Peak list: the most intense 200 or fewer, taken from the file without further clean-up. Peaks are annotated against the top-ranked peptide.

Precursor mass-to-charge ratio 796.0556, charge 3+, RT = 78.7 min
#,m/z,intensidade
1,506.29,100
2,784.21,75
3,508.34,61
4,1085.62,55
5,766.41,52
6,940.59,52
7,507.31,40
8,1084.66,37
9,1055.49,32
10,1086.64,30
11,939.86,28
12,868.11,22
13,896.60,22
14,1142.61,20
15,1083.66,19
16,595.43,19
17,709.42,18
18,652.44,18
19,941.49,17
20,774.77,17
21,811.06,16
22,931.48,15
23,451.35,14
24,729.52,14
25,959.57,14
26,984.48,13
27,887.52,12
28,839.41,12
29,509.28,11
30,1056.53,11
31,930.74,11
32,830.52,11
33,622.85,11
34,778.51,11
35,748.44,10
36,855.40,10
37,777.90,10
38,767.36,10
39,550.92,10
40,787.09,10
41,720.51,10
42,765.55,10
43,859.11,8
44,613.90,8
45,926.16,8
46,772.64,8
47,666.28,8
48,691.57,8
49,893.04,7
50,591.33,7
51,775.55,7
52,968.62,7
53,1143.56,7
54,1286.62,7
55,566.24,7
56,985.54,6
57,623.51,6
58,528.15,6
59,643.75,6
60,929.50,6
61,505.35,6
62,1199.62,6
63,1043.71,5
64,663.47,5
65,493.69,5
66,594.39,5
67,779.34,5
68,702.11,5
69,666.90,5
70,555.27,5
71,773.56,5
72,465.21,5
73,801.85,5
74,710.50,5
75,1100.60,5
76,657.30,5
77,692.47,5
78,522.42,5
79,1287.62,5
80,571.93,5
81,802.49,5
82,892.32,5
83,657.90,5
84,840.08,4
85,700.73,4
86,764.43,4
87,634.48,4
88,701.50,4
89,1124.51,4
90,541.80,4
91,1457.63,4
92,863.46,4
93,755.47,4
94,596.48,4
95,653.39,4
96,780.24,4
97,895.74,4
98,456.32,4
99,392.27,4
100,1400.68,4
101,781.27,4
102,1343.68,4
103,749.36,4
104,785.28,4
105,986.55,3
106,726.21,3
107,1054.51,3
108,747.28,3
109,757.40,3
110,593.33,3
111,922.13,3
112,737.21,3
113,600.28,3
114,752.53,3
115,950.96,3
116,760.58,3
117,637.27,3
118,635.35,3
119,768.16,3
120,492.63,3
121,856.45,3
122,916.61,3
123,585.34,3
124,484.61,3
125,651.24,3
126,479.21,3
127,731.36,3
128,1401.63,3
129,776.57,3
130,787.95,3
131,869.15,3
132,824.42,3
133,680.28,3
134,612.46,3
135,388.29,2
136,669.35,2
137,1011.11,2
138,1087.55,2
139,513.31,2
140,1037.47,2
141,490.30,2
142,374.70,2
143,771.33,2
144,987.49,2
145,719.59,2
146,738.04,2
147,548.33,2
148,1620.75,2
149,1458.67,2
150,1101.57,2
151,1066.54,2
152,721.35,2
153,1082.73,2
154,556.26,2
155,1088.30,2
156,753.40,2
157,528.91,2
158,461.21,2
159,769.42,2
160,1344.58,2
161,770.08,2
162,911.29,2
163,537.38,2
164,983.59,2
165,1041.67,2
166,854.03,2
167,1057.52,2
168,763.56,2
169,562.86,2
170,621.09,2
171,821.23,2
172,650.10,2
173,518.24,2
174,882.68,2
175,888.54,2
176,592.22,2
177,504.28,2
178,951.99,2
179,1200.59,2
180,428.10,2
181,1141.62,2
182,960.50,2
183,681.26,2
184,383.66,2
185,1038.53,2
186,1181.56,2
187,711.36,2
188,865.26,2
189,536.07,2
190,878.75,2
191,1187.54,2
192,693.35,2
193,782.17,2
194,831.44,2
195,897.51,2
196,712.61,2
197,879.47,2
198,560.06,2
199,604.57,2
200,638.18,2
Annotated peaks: 392.27 b1 | 451.35 y1 | 508.34 y2 | 509.28 y2 13C | 550.92 y10++ | 555.27 b2 | 556.26 b2 13C | 595.43 y3 | 596.48 y3 13C | 613.90 y12-H2O++ | 622.85 y12++ | 652.44 y4 | 653.39 y4 13C | 669.35 b4 | 709.42 y5 | 710.50 y5 13C | 720.51 b14-H2O++ | 729.52 b14++ | 748.44 y6-H2O | 749.36 y6-H2O 13C | 766.41 y6 | 767.36 y6 13C | 811.06 b15++ | 830.52 b16-H2O++ | 839.41 b16++ | 855.40 b6 | 856.45 b6 13C | 868.11 b17++ | 887.52 b18-H2O++ | 896.60 b18++ | 929.50 y7 | 939.86 b19++ | 959.57 b20-H2O++ | 984.48 b7 | 985.54 b7 13C | 1037.47 b8-H2O | 1038.53 b8-H2O 13C | 1055.49 b8 | 1056.53 b8 13C | 1100.60 y10 | 1101.57 y10 13C | 1124.51 b9-H2O | 1142.61 b9 | 1143.56 b9 13C | 1199.62 b10 | 1200.59 b10 13C | 1286.62 b11 | 1287.62 b11 13C | 1343.68 b12 | 1344.58 b12 13C | 1400.68 b13 | 1401.63 b13 13C | 1457.63 b14 | 1458.67 b14 13C | 1620.75 b15
Candidate sequences:
#1 (tmtpro)-SYGGGEEASGSGGGYGGGSGK(tmtpro), probability 99%
PTMs: a TMTpro tag on the N-terminus and a TMTpro tag on K21
Chemical formula: C87[13C]14H154N24[15N]4O38
Precursor error: +5.0 ppm
Explained intensity: 39%
Bonds covered: 18 of 20
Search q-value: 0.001
Protein match: Keratin, type I cytoskeletal 9 (KRT9, P35527)
Location: 599-619
Measured neutral mass: 2385.145 Da
Termini: one end was not made by the enzyme
Residues whose order the peaks leave open: G5-E6

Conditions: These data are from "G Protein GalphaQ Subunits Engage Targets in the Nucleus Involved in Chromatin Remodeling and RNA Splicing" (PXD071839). Biological source: Homo sapiens. Sample details: strain: HEK293A; material: cells; extract: streptavidin pulldown of biotinylated proteins; multiplexed conditions: Galphaq(Q209L)-TurboID, Galphaq(wild type)-TurboID, TurboID-CaaX control. enzyme=trypsin. Measured on Orbitrap Fusion (CID). MS2 resolution: low (0.5 m/z tolerance).